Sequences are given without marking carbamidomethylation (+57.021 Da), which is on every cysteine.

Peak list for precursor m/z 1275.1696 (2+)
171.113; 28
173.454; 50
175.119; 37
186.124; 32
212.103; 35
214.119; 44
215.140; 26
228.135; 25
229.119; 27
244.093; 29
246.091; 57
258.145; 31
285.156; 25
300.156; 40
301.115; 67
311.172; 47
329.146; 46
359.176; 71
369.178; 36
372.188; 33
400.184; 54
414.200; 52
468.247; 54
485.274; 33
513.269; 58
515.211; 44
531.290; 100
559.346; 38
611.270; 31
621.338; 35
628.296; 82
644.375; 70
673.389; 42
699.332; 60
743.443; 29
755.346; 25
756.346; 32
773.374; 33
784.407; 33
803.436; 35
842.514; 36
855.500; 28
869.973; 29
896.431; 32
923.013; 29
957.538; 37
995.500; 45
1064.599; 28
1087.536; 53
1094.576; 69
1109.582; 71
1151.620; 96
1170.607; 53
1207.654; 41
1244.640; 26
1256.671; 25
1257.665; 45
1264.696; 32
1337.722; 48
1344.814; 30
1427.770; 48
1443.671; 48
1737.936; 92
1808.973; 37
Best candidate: IGENVDIAPNVYIGHDVVIGNNVK 0.99
Mods: none; Molecular formula: C113H181N31O36; Precursor mass error: -1.5 ppm; Bond coverage: 15 of 23; Protein: UDP-3-O-acylglucosamine N-acyltransferase (lpxD, Q8R6D9); Protein's organism: Fusobacterium nucleatum; Precursor neutral mass: 2548.325 Da; Stretches of unproven order: I1-G2, P9-V11, G14-H15, G20-K24
Peak labels: 171.113: b2 | 285.156: IGN internal | 300.156: b3 | 301.115: GEN internal | 311.172: PNV internal | 329.146: NVD internal | 400.184: GENV internal | 414.200: b4 | 485.274: a5 | 513.269: b5 | 531.290: y5 | 611.270: b6-NH3 | 628.296: b6 | 644.375: y6 | 743.443: y7 | 842.514: y8 | 957.538: y9 | 1151.620: y11 | 1264.696: y12 | 1427.770: y13 | 1737.936: y16 | 1808.973: y17

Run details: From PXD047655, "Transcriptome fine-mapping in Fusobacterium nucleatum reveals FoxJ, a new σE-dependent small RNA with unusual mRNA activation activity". The specimen is from Fusobacterium nucleatum subsp. nucleatum ATCC 23726. Gel band excision with in-gel trypsin digestion, or reduction/alkylation, acetone precipitation, Lys-C/trypsin digestion of total protein; nanoLC-MS/MS on Orbitrap Fusion ETD with EASY-nLC 1000; MaxQuant label-free quantification. Conditions of this sample: strain: ATCC 23726; material: cells; genome: NZ_CP028109.1. Digested with trypsin. Mass spectrometer: Orbitrap Fusion. Fragmentation method: HCD.